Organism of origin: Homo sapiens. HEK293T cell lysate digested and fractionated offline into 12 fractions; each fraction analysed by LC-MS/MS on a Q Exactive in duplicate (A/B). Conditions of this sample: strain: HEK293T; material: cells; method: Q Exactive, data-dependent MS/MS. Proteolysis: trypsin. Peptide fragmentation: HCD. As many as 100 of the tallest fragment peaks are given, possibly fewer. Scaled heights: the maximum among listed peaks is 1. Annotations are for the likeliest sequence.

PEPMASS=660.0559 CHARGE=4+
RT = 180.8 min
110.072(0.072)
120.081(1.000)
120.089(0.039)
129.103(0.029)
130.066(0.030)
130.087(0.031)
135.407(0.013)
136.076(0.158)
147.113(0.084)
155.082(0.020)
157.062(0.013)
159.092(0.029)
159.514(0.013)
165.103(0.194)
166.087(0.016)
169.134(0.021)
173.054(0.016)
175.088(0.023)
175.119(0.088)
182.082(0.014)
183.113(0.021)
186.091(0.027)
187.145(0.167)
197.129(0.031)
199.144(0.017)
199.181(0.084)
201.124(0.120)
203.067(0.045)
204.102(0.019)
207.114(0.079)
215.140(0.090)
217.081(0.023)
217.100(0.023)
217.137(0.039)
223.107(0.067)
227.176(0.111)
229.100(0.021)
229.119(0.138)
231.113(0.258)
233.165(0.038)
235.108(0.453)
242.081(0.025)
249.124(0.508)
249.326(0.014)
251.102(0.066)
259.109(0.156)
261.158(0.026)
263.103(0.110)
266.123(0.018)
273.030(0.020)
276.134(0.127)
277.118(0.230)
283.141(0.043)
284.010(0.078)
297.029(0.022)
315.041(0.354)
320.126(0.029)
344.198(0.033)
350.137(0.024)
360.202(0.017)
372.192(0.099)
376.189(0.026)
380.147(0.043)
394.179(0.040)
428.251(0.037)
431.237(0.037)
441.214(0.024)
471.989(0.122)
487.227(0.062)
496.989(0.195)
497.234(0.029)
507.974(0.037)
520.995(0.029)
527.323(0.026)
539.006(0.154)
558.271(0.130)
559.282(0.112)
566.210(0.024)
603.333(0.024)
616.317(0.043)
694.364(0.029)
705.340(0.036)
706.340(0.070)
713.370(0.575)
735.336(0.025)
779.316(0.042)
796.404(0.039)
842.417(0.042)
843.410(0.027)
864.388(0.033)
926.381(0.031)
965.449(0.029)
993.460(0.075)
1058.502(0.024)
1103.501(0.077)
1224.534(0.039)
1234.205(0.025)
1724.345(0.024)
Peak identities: {"H immonium": 110.07, "F immonium": 120.08, "y1": 175.12, "a2": 249.12, "b2-H2O": 259.11, "b2": 277.12, "int. PGQ": 283.14, "int. DFS": 350.14, "y3": 360.20, "b3-H2O": 372.19, "int. FID": 376.19, "y4": 431.24, "b4-H2O": 487.23, "y6": 616.32, "y7": 713.37, "y8": 842.42, "y18++": 993.46}
Peptide: EFIDFSDTDEVFRGHEPGQAANR 90%
Matched intensity: 38%
Taxon: Homo sapiens
Precursor neutral mass: 2636.194 Da
Order not fixed by the main ion series: E1-F2, I3-F5, S6-H15, G18-Q19, A21-N22